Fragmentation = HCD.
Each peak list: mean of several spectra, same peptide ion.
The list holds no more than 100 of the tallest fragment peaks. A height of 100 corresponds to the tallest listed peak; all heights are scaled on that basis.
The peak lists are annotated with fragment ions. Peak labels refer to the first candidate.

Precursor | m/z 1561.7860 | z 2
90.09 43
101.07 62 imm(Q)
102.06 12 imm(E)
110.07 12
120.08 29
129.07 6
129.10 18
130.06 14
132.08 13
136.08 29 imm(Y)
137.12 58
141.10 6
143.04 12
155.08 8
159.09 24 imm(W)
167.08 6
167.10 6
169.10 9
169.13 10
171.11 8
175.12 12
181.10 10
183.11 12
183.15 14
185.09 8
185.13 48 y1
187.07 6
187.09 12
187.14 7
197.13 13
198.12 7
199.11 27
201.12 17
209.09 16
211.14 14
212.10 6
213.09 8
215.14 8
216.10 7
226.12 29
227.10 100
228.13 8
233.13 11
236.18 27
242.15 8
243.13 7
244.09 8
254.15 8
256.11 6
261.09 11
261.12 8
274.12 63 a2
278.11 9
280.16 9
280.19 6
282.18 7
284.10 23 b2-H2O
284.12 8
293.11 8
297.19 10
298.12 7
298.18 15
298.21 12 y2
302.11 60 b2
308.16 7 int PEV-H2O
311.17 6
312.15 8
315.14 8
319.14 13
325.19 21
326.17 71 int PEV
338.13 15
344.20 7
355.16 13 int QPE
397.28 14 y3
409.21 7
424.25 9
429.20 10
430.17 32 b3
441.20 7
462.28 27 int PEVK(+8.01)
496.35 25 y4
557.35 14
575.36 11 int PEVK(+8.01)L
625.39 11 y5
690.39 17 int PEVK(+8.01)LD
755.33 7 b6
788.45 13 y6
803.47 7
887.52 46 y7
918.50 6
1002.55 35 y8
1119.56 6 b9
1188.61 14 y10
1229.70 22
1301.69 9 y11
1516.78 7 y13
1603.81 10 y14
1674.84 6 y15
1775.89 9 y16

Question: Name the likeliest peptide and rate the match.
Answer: DWQPEVK(+8.01)LDLDTASSQLADDVYEVVLR(+10.01)
Probability correct: 0.98

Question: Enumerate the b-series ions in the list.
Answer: b2, b3, b6 and b9.

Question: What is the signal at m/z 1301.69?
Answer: mz=1301.69; ion=y11; description=the last 11 residues (LADDVYEVVLR), charge 1+